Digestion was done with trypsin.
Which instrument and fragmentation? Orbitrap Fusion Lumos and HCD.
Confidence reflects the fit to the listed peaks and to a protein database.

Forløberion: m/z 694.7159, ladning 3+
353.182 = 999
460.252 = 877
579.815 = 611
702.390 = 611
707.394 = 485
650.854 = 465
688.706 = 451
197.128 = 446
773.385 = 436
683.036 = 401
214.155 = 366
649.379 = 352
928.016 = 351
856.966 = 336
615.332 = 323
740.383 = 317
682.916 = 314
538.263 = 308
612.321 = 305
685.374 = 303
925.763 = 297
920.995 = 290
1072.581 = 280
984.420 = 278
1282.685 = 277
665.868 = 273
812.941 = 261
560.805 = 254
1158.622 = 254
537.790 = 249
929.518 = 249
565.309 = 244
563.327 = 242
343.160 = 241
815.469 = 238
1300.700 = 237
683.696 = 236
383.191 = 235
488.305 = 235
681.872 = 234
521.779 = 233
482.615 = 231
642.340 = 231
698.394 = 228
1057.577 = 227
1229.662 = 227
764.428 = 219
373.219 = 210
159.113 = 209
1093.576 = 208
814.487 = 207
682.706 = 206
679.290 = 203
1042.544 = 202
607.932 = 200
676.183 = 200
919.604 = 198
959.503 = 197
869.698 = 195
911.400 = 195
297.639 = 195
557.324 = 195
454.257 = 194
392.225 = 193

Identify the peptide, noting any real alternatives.
QLQADILAATQNLK[GG]SPTR - 0.99

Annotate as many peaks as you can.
{"y3 +PTR": 373.22, "y4 +S": 460.25, "y5 +K[GG]": 702.39, "y6 +L": 815.47, "y7 +N": 929.52, "y8 +Q": 1057.58, "y9 +T": 1158.62, "y9^2": 579.82, "y10 +A": 1229.66, "y10^2": 615.33, "y11 +A": 1300.70, "y11^2": 650.85, "y12^2 +L": 707.39, "y15^2 +ADI": 856.97, "y16^2 +Q": 921.00, "y11-H2O": 1282.69, "y11-NH3^2": 642.34, "y12-H2O^2": 698.39, "y14-NH3^2": 812.94, "b3-NH3": 353.18, "b5-H2O": 538.26, "b7-H2O": 764.43, "a2": 214.16, "parent-H2O^3": 688.71}

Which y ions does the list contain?
y3, y4, y5, y6, y7, y8, y9, y10, y11, y12, y15 and y16.

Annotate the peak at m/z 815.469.
m/z 815.469 is identified as y6, representing the last 6 residues (LKSPTR), charge 1+.